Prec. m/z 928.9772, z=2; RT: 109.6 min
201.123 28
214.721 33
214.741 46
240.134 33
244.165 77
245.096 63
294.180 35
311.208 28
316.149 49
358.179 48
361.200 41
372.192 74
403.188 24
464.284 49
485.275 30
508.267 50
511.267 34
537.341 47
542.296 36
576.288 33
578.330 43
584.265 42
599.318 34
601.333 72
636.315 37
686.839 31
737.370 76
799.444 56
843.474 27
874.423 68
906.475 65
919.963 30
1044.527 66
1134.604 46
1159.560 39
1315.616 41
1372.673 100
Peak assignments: 361.20 is y2; 372.19 is b3; 485.28 is b4; 508.27 is y3; 542.30 is b5; 599.32 is b6; 636.32 is y4; 686.84 is y11^2; 737.37 is y5; 874.42 is y6; 919.96 is parent-18^2; 1044.53 is y7; 1159.56 is y8; 1372.67 is y11
Peptide matches: {"[Gln->pyro-Glu]-QIFLGGVDK[Acetyl]HTQFWR": 0.99}
Calculated monoisotopic mass: 1855.9370 Da
Error: +1.6 ppm
Bonds covered: 11 of 14
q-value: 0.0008
Source protein: ADP/ATP translocase 3 (SLC25A6, P12236)
Location: 97-111

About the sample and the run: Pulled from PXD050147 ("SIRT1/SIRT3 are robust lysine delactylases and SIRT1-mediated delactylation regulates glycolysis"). Source species: Homo sapiens. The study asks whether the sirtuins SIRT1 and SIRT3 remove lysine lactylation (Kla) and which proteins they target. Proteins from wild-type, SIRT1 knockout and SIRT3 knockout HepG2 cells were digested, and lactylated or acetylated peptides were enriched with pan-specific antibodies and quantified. Experimental condition: strain: HepG2; material: cells; health: hepatoblastoma; genotype: wild type; extract: lysine acetylation peptide enrichment (pan anti-Kac). The proteins were cleaved with trypsin. Instrument and fragmentation method: Q Exactive HF, HCD.